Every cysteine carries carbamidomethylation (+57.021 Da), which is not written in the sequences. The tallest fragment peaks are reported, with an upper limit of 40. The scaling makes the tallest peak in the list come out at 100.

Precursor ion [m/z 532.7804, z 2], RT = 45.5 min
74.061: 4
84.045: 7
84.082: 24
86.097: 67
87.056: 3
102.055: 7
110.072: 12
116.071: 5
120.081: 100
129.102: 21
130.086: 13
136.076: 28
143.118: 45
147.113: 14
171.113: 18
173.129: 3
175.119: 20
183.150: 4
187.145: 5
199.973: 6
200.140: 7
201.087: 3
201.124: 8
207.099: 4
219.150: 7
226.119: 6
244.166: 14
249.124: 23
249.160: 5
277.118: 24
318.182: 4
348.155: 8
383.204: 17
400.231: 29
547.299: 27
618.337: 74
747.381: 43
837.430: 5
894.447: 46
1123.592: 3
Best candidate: AVFEAFPQR (99%)
Calculated monoisotopic mass: 1063.5451 Da
Bond coverage: 6 of 8
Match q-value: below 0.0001
From protein: Leucine Rich Repeat protein (FUT82_15790, A0A0B7H2V0)
Protein positions: 228-236
Observed mass: 1063.546 Da
Order not shown by the fragments: A1-V2, P7-Q8
Peaks accounted for:
mz,ion
84.045,E-H2O immonium
102.055,E immonium
120.081,F immonium
143.118,a2
171.113,b2
175.119,y1
201.087,int EA
226.119,int PQ
249.124,int FE-CO
277.118,int FE
318.182,b3
348.155,int FEA
383.204,y3-NH3
400.231,y3
547.299,y4
618.337,y5
747.381,y6
894.447,y7

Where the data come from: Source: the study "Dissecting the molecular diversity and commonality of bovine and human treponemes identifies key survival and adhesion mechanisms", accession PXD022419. The sample: organism: Treponema phagedenis; material: cell pellet. The protease used was trypsin. Analysis was carried out on Q Exactive.